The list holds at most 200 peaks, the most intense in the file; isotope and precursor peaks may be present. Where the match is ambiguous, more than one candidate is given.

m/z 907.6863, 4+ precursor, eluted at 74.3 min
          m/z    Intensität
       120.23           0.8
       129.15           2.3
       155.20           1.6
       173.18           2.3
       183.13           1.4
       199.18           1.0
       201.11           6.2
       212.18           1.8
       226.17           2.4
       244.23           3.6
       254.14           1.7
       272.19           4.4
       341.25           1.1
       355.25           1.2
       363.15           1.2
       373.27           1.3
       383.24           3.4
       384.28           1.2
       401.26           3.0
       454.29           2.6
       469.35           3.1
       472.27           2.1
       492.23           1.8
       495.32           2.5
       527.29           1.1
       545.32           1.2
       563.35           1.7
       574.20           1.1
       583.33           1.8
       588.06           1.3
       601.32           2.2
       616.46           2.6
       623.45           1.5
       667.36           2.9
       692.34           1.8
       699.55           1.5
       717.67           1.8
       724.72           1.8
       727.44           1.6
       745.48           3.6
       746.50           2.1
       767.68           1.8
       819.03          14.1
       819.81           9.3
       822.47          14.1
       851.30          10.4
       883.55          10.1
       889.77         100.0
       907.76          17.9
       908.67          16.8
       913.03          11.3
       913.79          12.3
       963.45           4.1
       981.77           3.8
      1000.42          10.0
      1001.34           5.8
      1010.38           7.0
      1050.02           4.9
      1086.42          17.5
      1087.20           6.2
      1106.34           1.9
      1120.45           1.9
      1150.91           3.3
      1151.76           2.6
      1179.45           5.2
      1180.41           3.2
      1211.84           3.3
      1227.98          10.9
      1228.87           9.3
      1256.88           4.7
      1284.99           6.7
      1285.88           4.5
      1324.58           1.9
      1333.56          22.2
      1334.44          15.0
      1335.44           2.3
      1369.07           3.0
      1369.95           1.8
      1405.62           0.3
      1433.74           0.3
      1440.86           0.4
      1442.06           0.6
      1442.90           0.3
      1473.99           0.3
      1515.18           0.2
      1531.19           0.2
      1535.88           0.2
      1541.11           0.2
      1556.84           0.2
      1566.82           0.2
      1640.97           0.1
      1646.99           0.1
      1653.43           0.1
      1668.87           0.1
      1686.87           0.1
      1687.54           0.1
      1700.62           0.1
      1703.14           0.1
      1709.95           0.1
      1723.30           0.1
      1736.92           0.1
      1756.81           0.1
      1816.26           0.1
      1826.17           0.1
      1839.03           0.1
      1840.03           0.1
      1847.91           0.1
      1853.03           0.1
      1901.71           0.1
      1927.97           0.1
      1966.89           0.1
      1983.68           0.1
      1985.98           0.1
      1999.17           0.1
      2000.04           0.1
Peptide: EAAEAESGM(ox)APGGPGEGDGSLVNASRDLLKEFPQPK
Confidence: 0.99
Calculated mass: 3626.7159 Da
Mass error: +0.1 ppm
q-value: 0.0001
Source protein: Isoform 2 of ATP-dependent RNA helicase DHX30 (DHX30, Q7L2E3-2)
Taxon: Homo sapiens
Observed mass: 3626.716 Da
Assignments: y1-H2O (129.15); a2 (173.18); b2 (201.11); y2-H2O (226.17); b3 (272.19); b4-H2O (383.24); b4-H2O isotope (384.28); b4 (401.26); b5-H2O (454.29); y4 (469.35); b5 (472.27); b6 (601.32); y5 (616.46); y18 3+ (667.36); y23 3+ (819.03); y26-H2O 3+ or y26-NH3 3+ (883.55); y27 3+ (913.03); b10 (963.45); y18 2+ (1000.42); y21 2+ (1150.91); y22 2+ (1179.45); y23 2+ (1227.98); y25 2+ (1284.99); y26 2+ (1333.56)

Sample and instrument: Derived from Homo sapiens. Sample details: strain: HEK293T; material: cells; extract: GFP-Trap immunoprecipitate, on-bead tryptic digest. Protease for the digest: trypsin. Mass spectrometer Orbitrap Fusion, fragmentation HCD. Fragment m/z values are accurate only to about 0.5.